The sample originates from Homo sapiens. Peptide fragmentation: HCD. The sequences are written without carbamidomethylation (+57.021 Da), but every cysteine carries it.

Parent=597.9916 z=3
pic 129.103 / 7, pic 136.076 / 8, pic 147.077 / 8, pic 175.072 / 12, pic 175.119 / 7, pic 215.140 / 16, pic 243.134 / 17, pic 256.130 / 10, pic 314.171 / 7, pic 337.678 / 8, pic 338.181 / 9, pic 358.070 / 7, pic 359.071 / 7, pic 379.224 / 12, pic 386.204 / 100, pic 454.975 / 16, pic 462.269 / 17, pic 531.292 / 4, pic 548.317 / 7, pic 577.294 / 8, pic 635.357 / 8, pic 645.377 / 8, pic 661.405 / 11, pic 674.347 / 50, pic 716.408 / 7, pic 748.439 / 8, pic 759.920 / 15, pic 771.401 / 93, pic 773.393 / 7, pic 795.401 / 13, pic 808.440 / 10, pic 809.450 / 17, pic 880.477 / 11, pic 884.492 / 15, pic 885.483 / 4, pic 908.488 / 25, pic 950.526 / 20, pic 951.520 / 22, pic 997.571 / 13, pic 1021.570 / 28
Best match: SSVSPSHLLLPPDTVSR (prob. 99%)
Molecular formula: C78H130N22O26
Error: +0.2 ppm
Share of listed intensity explained: 70%
Cleavages seen: 10 of 16
Neutral mass: 1790.953 Da
Order not shown by the fragments: P5-L8, T14-S16
Peaks accounted for: 147.077 = a2, 175.072 = b2, 175.119 = y1, 256.130 = b3-H2O, 337.678 = y6(2+), 338.181 = SHL internal, 386.204 = y7(2+), 462.269 = y4, 548.317 = PSHLL internal, 577.294 = y5, 661.405 = PSHLLL internal, 674.347 = y6, 716.408 = y13(2+), 759.920 = y14(2+), 771.401 = y7, 795.401 = b8, 809.450 = y15(2+), 884.492 = y8, 908.488 = b9, 997.571 = y9, 1021.570 = b10